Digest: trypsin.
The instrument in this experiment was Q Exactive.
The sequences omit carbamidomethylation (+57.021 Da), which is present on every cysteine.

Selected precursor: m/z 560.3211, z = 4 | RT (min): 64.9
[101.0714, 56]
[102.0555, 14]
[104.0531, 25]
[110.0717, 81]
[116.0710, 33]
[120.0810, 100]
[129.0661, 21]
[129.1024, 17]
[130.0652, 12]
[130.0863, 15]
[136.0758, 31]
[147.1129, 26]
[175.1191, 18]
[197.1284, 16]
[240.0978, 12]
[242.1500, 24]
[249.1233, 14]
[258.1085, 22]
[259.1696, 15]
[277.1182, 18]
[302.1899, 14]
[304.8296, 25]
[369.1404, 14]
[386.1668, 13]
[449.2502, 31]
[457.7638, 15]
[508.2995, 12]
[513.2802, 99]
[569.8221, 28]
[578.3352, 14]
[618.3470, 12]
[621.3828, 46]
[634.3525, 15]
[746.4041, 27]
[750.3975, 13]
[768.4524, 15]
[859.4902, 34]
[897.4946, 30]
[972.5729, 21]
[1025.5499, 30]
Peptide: RLHTIFEQLQIIQEQLTK
Match confidence: 99%
Calculated mass: 2237.2532 Da; Bonds covered: 11 of 17; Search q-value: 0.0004; Observed mass: 2237.255 Da
Ion assignments:
immonium Q: 101.07
immonium E: 102.06
immonium H: 110.07
y2-NH3++: 116.07
immonium F: 120.08
y1-H2O: 129.10
y1-NH3: 130.09
y1: 147.11
int EQ-H2O: 240.10
int QL: 242.15
int FE-CO: 249.12
int EQ: 258.11
int FE: 277.12
b5-H2O++: 302.19
int QEQ: 386.17
b7++: 449.25
b4: 508.30
b8++: 513.28
b9++: 569.82
y5: 618.35
b5: 621.38
y6: 746.40
b6: 768.45
y7: 859.49
b7: 897.49
y8: 972.57
b8: 1025.55